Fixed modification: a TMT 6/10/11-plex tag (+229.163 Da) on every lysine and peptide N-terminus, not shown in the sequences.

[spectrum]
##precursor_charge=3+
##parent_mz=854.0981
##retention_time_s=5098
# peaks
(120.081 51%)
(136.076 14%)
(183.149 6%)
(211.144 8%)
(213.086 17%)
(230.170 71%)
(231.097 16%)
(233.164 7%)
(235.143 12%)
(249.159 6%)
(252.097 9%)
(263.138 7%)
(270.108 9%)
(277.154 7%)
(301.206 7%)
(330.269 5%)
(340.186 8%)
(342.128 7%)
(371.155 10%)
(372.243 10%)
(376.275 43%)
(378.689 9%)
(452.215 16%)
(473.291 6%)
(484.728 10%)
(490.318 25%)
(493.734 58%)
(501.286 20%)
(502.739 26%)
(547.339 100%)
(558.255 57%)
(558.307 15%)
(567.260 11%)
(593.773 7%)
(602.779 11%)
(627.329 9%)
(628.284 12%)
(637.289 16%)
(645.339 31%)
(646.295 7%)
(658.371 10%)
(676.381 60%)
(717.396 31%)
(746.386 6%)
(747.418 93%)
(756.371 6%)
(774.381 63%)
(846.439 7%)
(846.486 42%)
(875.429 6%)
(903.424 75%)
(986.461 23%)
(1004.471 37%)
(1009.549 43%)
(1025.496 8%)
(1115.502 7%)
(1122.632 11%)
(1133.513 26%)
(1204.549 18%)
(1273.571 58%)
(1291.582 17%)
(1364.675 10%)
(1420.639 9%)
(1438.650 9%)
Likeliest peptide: AAEGSEETEASFIYVAEGNK, probability 0.99
PTMs: only the fixed ones; Formula: C106[13C]8H176N24[15N]2O40; Error: -0.8 ppm; Matched intensity: 75%; Observed mass: 2559.272 Da; Order not shown by the fragments: none
Fragment ions:
  547.34 y3+
  747.42 y5+
  903.42 b7+
  230.17 whole tag
  774.38 b6+
  676.38 y4+
  1273.57 b11-H2O+
  120.08 Imm-F
  1009.55 y7+
  376.28 y1+
  846.49 y6+
  1004.47 b8+
  645.34 b5+
  1133.51 b9+
  490.32 y2+
  986.46 b8-H2O+
  501.29 b3+
  1204.55 b10+
  1291.58 b11+
  213.09 ET-H2O internal
  231.10 ET internal
  558.31 b4+
  136.08 Imm-Y
  235.14 YV-CO internal
  1122.63 y8+
  372.24 b2+
  658.37 y4-H2O+
  1420.64 b12-H2O+
  627.33 b5-H2O+
  1438.65 b12+
  277.15 IY internal
  263.14 YV internal
  1115.50 b9-H2O+
  301.21 b1+
  746.39 a6+
  249.16 IY-CO internal
  473.29 a3+
  875.43 a7+
  756.37 b6-H2O+

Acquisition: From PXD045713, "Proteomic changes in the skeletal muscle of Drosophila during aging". The sample under study is from Drosophila melanogaster. Sample conditions: run type: fraction series; strain: w1118; material: thorax (skeletal muscle), male; mixed conditions: age 1 week and 8 weeks; fraction: 1. Proteolysis was carried out with trypsin. Spectra were acquired by HCD fragmentation; the instrument was Orbitrap Fusion.